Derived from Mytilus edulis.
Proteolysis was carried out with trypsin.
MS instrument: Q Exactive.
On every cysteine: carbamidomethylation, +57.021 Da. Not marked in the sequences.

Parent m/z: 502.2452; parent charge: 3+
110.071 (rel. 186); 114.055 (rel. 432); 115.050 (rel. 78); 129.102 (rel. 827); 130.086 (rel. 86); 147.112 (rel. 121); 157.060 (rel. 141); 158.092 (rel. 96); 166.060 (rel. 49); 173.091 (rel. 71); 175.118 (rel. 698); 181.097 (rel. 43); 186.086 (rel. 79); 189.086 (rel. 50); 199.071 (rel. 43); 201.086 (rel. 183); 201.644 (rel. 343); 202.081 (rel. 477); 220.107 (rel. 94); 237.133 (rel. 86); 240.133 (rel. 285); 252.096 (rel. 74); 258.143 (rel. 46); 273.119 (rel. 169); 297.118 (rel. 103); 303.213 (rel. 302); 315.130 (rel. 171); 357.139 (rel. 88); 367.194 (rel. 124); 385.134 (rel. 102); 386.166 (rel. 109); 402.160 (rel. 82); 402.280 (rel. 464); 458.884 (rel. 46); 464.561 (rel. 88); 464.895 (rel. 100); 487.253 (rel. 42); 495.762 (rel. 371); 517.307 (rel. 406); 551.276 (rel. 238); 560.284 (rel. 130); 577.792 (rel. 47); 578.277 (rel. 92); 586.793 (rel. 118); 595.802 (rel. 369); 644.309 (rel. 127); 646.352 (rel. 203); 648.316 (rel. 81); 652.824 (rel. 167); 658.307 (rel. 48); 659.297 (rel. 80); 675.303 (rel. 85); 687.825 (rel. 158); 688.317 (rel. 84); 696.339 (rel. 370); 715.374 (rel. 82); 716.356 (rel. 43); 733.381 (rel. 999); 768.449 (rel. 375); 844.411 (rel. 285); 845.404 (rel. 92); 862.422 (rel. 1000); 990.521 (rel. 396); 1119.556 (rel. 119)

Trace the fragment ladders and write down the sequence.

The precursor has m/z 502.2452 and charge 3+, which gives a neutral mass of 1503.714 Da.

For the y series, read from the C-terminus and start from water plus a proton (19.018):
y1 175.118: +156.100 = R
y2 303.213: +128.095 = K
y3 402.280: +99.067 = V
y4 517.307: +115.027 = D
y5 646.352: +129.045 = E
y6 733.381: +87.029 = S
y7 862.422: +129.041 = E
y8 990.521: +128.099 = K
y9 1119.556: +129.035 = E
Subtracting the last y ion from MH+: 385.17 = a gap, left open

From the N-terminus, the b series, with one proton (1.007) as its origin:
b1 114.055: +113.048 = A with the terminal +42.01
b2 201.086: +87.031 = S
b3 315.130: +114.044 = N
b4 386.166: +71.036 = A

This spectrum was matched to [Acetyl]-ASNAEKESEDVKR, which has a computed mass of 1503.717 Da.

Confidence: almost certain
Assignments: y7 = 862.422, y6 = 733.381, y1 = 175.118, SN internal = 202.081, y3 = 402.280, b1 = 114.055, y4 = 517.307, y8 = 990.521, y8++ = 495.762, y12++ = 696.339, y10++ = 595.802, y3++ = 201.644, y2 = 303.213, y7-H2O = 844.411, EK-H2O internal = 240.133, y9-H2O++ = 551.276, y5 = 646.352, b2 = 201.086, b3 = 315.130, SNA internal = 273.119, y11++ = 652.824, y12-NH3++ = 687.825, y9++ = 560.284, y11-NH3++ = 644.309, y6++ = 367.194, y9 = 1119.556, y10-H2O++ = 586.793, b4 = 386.166, b3-H2O = 297.118, y12+++ isotope = 464.895, y1-NH3 = 158.092, y7-NH3 = 845.404, y12+++ = 464.561, SNAE internal = 402.160, y6-H2O = 715.374, NA internal = 186.086, a2 = 173.091, EK internal = 258.143, y6-NH3 = 716.356, y8-NH3++ = 487.253